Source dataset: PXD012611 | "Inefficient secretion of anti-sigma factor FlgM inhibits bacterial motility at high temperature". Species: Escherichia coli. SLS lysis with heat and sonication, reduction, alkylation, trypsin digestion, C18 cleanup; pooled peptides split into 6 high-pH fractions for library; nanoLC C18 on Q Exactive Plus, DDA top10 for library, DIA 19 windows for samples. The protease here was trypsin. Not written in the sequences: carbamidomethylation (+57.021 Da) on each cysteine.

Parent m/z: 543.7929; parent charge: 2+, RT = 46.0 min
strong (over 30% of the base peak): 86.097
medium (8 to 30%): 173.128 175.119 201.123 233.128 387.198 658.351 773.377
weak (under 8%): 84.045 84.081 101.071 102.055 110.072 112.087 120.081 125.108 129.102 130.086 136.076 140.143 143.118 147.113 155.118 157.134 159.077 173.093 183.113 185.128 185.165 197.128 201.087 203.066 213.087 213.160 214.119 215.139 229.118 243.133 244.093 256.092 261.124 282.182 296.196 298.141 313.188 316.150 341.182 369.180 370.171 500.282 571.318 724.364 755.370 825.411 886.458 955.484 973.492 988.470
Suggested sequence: LSLDSALPDR
ID confidence: very strong, 99%
Modified residues: none; Monoisotopic mass: 1085.5717 Da; Error: -0.4 ppm; Matched intensity: 76%; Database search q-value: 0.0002; Measured neutral mass: 1085.571 Da; Stretches of unproven order: P8-D9
Ions assigned: y1 (175.119), y3 (387.198), y4 (500.282), y5 (571.318), y6 (658.351), y7 (773.377), y8 (886.458), y9 (973.492), b2 (201.123), y3-NH3 (370.171), y7-H2O (755.370), y9-H2O (955.484), b2-H2O (183.113), b3-H2O (296.196), a2 (173.128), int(AL-CO) (157.134), int(SA) (159.077), int(AL) (185.128), int(DS) (203.066), int(PD) (213.087), int(LD) (229.118), int(ALP) (282.182), int(SLD-H2O) (298.141), int(SLD) (316.150), Imm-L/I (86.097), Imm-R-NH3 (112.087)